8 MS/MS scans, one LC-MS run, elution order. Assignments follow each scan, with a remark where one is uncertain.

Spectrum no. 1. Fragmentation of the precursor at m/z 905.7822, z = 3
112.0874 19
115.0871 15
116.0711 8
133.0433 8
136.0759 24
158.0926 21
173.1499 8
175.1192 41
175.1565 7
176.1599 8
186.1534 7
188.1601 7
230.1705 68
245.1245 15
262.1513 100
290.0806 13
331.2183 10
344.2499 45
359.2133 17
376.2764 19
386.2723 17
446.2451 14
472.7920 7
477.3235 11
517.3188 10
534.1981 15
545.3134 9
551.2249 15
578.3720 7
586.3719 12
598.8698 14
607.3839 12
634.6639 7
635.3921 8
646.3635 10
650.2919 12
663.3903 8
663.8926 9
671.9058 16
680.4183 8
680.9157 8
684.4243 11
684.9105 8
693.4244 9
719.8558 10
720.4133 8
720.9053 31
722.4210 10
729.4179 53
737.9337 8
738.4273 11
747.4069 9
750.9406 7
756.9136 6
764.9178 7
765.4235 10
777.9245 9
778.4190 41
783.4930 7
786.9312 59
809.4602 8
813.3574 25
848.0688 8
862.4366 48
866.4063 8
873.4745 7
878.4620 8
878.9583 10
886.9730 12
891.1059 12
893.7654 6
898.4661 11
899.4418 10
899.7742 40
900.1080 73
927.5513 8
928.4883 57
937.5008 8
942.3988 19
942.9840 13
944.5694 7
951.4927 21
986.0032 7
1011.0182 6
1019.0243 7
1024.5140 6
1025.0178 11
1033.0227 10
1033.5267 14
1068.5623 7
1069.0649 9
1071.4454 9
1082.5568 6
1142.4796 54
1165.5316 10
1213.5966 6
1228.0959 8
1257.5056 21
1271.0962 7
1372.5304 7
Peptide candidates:
- [+229.1629]-RTLTVSGLREDDAEEYVC[+57.0215]ESR as its M+1 isotope, probability 99%
Interpreted peaks:
* 112.0874 = imm R-17
* 133.0433 = imm C(cam)
* 136.0759 = imm Y
* 158.0926 = y1-17
* 175.1192 = y1
* 230.1705 = tag ion
* 245.1245 = y2-17
* 262.1513 = y2
* 290.0806 = int. C[+57.0215]E
* 386.2723 = b1
* 472.7920 = b7^2
* 534.1981 = y4-17
* 551.2249 = y4
* 598.8698 = b9-17^2
* 607.3839 = b9^2
* 650.2919 = y5
* 663.3903 = b10-17^2
* 663.8926 = b10-17^2 M+1
* 671.9058 = b10^2
* 684.4243 = b4-17
* 720.4133 = b11-18^2
* 720.9053 = b11-17^2
* 729.4179 = b11^2
* 777.9245 = b12-18^2
* 778.4190 = b12-17^2
* 783.4930 = b5-17
* 786.9312 = b12^2
* 813.3574 = y6
* 878.4620 = b14-17^2
* 878.9583 = b14-17^2 M+1
* 886.9730 = b14^2
* 899.4418 = prec-18^3
* 899.7742 = prec-17^3
* 900.1080 = prec-17^3 M+1
* 927.5513 = b7-17
* 942.3988 = y7
* 942.9840 = b15-17^2
* 944.5694 = b7
* 951.4927 = b15^2
* 1024.5140 = b16-17^2
* 1025.0178 = b16-17^2 M+1
* 1033.0227 = b16^2
* 1033.5267 = b16^2 M+1
* 1071.4454 = y8
* 1082.5568 = b17^2
* 1142.4796 = y9
* 1257.5056 = y10
* 1372.5304 = y11

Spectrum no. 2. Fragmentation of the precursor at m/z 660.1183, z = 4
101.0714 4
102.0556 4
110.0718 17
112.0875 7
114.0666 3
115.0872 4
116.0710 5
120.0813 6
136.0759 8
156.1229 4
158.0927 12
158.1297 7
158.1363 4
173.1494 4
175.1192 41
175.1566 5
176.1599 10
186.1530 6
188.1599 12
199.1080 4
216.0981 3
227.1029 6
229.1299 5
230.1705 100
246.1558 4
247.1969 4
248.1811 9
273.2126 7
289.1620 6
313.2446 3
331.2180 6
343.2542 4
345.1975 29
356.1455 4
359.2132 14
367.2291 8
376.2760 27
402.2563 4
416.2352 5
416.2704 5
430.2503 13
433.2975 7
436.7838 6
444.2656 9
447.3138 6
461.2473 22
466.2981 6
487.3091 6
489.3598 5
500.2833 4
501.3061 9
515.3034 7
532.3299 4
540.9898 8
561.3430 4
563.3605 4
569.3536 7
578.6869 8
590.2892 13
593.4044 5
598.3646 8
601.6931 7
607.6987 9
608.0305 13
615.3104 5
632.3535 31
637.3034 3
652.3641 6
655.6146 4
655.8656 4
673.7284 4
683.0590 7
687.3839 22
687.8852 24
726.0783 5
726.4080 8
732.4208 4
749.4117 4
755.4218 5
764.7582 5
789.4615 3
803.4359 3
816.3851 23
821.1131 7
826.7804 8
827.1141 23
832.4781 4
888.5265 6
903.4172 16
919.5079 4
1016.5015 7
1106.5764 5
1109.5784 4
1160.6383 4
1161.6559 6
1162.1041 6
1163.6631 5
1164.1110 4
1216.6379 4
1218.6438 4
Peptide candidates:
- [+229.1629]-DVAK[+229.1629]EFDK[+229.1629]LSPEESQAR as its M+1 isotope, probability 99%
Interpreted peaks:
* 101.0714 = imm Q
* 102.0556 = imm E
* 112.0875 = imm R-17
* 120.0813 = imm F
* 158.0927 = y1-17
* 175.1192 = y1
* 229.1299 = y2-17
* 230.1705 = tag ion
* 246.1558 = y2
* 345.1975 = b1
* 356.1455 = int. PEE
* 416.2704 = a2
* 436.7838 = b4^2
* 444.2656 = b2
* 461.2473 = y4
* 487.3091 = a3
* 501.3061 = b5^2
* 515.3034 = b3
* 540.9898 = b8^3
* 578.6869 = b9^3
* 590.2892 = y5
* 607.6987 = b10^3
* 608.0305 = b10^3 M+1
* 632.3535 = b7^2
* 655.6146 = prec-17^4
* 655.8656 = prec-17^4 M+1
* 683.0590 = b12^3
* 687.3839 = y10^2
* 687.8852 = y10^2 M+1
* 726.0783 = b13^3
* 726.4080 = b13^3 M+1
* 764.7582 = y16^3
* 816.3851 = y7
* 903.4172 = y8
* 1016.5015 = y9

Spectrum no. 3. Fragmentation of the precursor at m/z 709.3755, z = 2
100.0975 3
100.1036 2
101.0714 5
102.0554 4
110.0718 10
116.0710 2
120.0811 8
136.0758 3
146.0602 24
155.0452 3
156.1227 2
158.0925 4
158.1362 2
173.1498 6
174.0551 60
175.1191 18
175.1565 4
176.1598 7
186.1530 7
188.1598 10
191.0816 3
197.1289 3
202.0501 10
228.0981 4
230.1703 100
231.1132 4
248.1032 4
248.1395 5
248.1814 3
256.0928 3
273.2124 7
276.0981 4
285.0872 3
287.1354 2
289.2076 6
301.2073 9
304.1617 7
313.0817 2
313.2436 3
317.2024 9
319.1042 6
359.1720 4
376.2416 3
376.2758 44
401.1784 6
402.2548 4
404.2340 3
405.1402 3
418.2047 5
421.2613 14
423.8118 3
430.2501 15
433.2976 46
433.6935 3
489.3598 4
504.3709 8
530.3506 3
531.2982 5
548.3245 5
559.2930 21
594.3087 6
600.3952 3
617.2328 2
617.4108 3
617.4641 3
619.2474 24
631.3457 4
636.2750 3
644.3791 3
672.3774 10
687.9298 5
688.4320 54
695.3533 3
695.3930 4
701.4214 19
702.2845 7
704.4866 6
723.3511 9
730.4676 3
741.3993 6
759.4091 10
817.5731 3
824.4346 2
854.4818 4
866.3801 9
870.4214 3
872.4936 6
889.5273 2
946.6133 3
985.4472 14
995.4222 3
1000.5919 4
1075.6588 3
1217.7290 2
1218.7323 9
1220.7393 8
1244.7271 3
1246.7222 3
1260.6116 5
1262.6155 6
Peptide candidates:
- [+229.1629]-SSW[+3.9949]EFDGK[+229.1629], probability 90%
Interpreted peaks:
* 102.0554 = imm E
* 120.0811 = imm F
* 230.1703 = tag ion
* 289.2076 = a1
* 317.2024 = b1
* 376.2416 = a2
* 376.2758 = y1
* 404.2340 = b2
* 433.2976 = y2
* 531.2982 = y3-17
* 548.3245 = y3
* 594.3087 = b3
* 695.3533 = a4
* 695.3930 = y4
* 723.3511 = b4
* 824.4346 = y5
* 870.4214 = b5
* 985.4472 = b6

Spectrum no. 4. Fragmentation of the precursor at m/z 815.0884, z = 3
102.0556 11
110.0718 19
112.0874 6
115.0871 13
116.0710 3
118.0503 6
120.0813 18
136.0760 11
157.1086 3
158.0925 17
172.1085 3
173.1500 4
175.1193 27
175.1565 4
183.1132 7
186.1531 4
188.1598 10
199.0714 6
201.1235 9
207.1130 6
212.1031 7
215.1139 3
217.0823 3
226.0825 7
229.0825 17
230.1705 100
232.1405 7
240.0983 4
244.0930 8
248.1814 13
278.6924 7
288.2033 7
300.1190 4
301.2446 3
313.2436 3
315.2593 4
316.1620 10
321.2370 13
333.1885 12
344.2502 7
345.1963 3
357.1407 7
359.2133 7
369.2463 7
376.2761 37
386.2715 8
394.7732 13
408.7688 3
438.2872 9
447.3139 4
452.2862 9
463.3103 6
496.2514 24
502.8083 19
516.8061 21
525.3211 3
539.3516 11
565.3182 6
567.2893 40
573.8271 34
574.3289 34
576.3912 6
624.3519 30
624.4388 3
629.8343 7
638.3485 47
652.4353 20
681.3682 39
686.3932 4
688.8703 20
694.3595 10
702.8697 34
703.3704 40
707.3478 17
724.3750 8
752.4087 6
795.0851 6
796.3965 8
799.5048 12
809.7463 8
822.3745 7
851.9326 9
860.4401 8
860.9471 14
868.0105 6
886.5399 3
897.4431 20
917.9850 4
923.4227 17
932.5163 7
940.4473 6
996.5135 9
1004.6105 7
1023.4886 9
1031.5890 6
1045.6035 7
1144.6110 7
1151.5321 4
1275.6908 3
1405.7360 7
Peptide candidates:
- [+229.1629]-RIGIFSENEEVTDR[+0.9840]AYTGR, probability 90%
Interpreted peaks:
* 102.0556 = imm E
* 112.0874 = imm R-17
* 120.0813 = imm F
* 136.0760 = imm Y
* 157.1086 = y1-18
* 158.0925 = y1-17
* 175.1193 = y1
* 215.1139 = y2-17
* 230.1705 = tag ion
* 232.1405 = y2
* 278.6924 = b3^2
* 316.1620 = y3-17
* 333.1885 = y3
* 386.2715 = b1
* 408.7688 = b5^2
* 452.2862 = b6^2
* 496.2514 = y4
* 516.8061 = b7^2
* 539.3516 = b3-17
* 565.3182 = b8-17^2
* 567.2893 = y5
* 573.8271 = b8^2
* 574.3289 = b8^2 M+1
* 629.8343 = b9-17^2
* 638.3485 = b9^2
* 652.4353 = b4-17
* 694.3595 = b10-17^2
* 702.8697 = b10^2
* 703.3704 = b10^2 M+1
* 707.3478 = y6-17
* 724.3750 = y6
* 752.4087 = b11^2
* 799.5048 = b5-17
* 822.3745 = y7-17
* 851.9326 = b13-17^2
* 860.4401 = b13^2
* 860.9471 = b13^2 M+1
* 886.5399 = b6-17
* 923.4227 = y8-17
* 940.4473 = y8
* 1151.5321 = y10-17
* 1275.6908 = b9

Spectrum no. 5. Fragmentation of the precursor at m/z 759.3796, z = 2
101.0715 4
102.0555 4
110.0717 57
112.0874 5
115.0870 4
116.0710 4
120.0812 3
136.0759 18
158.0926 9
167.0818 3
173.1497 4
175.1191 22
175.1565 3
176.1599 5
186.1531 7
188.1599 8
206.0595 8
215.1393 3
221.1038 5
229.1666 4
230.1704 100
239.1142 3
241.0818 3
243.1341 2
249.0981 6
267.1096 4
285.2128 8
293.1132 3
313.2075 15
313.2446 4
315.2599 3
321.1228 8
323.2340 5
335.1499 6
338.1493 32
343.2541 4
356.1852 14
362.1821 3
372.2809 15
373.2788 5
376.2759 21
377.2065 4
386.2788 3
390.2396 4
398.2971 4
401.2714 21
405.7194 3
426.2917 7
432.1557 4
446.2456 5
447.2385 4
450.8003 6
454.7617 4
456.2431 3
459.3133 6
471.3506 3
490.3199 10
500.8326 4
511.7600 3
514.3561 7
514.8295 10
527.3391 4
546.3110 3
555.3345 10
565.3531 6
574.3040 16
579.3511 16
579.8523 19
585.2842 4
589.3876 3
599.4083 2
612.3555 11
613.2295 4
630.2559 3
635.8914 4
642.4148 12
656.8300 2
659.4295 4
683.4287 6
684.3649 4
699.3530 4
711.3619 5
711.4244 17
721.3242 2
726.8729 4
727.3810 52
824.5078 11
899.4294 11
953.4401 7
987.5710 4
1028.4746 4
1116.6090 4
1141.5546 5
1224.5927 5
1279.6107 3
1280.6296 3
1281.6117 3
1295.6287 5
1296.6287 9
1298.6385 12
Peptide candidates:
- [+229.1629]-M[+15.9949]IEGVLYEM[+31.9898]R, probability 40%
Interpreted peaks:
* 102.0555 = imm E
* 112.0874 = imm R-17
* 136.0759 = imm Y
* 158.0926 = y1-17
* 175.1191 = y1
* 230.1704 = tag ion
* 321.1228 = y2-17
* 338.1493 = y2
* 377.2065 = b1
* 426.2917 = b2-64
* 555.3345 = b3-64
* 612.3555 = b4-64
* 613.2295 = y4-17
* 630.2559 = y4
* 711.4244 = b5-64
* 727.3810 = prec-64^2
* 824.5078 = b6-64
* 899.4294 = y7
* 987.5710 = b7-64
* 1028.4746 = y8
* 1116.6090 = b8-64
* 1141.5546 = y9

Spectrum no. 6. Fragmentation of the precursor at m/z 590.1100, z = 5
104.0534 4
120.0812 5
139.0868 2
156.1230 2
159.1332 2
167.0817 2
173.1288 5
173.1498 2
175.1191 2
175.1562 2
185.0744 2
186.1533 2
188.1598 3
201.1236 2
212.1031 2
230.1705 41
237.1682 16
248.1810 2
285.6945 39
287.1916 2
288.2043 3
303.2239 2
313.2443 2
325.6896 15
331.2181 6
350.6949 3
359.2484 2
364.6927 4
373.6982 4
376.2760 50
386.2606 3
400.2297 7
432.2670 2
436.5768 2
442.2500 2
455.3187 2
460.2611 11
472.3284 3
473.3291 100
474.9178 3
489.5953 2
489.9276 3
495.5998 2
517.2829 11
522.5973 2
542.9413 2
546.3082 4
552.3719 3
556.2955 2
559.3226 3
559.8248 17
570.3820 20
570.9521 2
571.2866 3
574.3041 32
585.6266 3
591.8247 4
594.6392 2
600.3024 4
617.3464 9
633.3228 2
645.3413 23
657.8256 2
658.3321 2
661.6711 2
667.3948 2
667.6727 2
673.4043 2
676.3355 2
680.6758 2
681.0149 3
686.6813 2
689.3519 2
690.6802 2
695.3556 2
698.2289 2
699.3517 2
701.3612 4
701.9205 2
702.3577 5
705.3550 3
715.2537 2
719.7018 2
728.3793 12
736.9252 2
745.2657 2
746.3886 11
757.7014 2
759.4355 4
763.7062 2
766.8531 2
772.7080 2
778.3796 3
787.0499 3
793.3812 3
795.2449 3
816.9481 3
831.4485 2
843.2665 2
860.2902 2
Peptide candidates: no reliable match

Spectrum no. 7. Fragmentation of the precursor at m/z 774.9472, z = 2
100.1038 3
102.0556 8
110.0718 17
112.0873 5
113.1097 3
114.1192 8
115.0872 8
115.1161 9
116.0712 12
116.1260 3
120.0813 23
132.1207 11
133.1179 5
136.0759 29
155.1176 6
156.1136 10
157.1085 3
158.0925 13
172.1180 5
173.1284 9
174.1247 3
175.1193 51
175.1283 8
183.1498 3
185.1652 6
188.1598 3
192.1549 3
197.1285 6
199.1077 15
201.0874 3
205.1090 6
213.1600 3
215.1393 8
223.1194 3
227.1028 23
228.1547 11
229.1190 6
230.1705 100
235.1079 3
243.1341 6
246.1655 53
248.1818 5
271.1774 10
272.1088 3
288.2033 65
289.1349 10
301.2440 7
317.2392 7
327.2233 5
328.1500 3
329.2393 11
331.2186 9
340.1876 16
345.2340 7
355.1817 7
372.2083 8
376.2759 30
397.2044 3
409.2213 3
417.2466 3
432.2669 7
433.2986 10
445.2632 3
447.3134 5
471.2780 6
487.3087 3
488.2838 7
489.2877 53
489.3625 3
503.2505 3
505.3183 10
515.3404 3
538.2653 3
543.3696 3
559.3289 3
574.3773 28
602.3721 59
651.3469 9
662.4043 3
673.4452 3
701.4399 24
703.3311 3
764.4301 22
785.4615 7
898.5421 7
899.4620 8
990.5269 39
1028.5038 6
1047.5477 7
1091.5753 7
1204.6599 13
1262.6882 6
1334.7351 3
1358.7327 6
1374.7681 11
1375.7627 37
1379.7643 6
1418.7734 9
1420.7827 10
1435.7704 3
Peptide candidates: none found

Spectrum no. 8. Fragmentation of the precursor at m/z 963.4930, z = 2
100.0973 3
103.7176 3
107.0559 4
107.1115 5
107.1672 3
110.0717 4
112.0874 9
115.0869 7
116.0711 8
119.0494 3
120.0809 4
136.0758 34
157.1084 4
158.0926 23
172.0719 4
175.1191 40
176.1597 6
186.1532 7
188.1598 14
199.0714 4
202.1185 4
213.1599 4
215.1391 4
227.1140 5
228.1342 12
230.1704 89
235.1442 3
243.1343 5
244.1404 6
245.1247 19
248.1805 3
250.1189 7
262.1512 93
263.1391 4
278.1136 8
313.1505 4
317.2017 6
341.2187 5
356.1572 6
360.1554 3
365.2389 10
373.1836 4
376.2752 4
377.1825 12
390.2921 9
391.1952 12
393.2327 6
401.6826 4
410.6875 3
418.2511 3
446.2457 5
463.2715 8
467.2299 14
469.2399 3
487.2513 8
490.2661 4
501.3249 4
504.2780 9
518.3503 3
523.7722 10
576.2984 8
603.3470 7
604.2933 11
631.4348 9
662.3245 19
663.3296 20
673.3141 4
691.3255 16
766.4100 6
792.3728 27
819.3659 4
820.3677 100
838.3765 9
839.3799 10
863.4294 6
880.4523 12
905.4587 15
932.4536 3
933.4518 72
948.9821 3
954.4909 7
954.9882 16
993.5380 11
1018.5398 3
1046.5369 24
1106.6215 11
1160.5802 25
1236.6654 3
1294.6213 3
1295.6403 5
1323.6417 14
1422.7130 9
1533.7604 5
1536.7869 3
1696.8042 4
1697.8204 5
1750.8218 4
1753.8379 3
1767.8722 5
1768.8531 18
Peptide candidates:
- [+229.1629]-YD[-18.0106]GGSEIINYVLESR, probability 85%
Interpreted peaks:
* 112.0874 = imm R-17
* 136.0758 = imm Y
* 157.1084 = y1-18
* 158.0926 = y1-17
* 175.1191 = y1
* 213.1599 = int. VL
* 215.1391 = int. EI-28
* 228.1342 = int. IN
* 230.1704 = tag ion
* 235.1442 = int. YV-28
* 243.1343 = int. EI
* 244.1404 = y2-18
* 245.1247 = y2-17
* 250.1189 = int. NY-28
* 262.1512 = y2
* 263.1391 = int. YV
* 278.1136 = int. NY
* 341.2187 = int. IIN
* 365.2389 = a1
* 373.1836 = y3-18
* 377.1825 = int. NYV
* 391.1952 = y3
* 393.2327 = b1
* 487.2513 = y4-17
* 490.2661 = int. INYV
* 504.2780 = y4
* 576.2984 = a4
* 603.3470 = y5
* 604.2933 = b4
* 663.3296 = a5
* 673.3141 = b5-18
* 691.3255 = b5
* 766.4100 = y6
* 792.3728 = a6
* 820.3677 = b6
* 863.4294 = y7-17
* 880.4523 = y7
* 905.4587 = a7
* 933.4518 = b7
* 954.4909 = prec-18^2
* 954.9882 = prec-17^2
* 993.5380 = y8
* 1018.5398 = a8
* 1046.5369 = b8
* 1106.6215 = y9
* 1160.5802 = b9
* 1295.6403 = a10
* 1323.6417 = b10
* 1422.7130 = b11
* 1533.7604 = y14

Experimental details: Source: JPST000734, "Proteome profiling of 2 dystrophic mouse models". Biological source: Mus musculus. Sample conditions: strain: C57BL/6 background; material: tibialis anterior muscle; health: mixed: healthy and Duchenne muscular dystrophy models; time: 16 weeks of age; multiplexed genotypes: wild type, mdx, mdx52 (3 mice each); fraction: IEF fraction 47. The digesting enzyme was trypsin. Tandem mass spectra were obtained on Q Exactive by means of HCD fragmentation.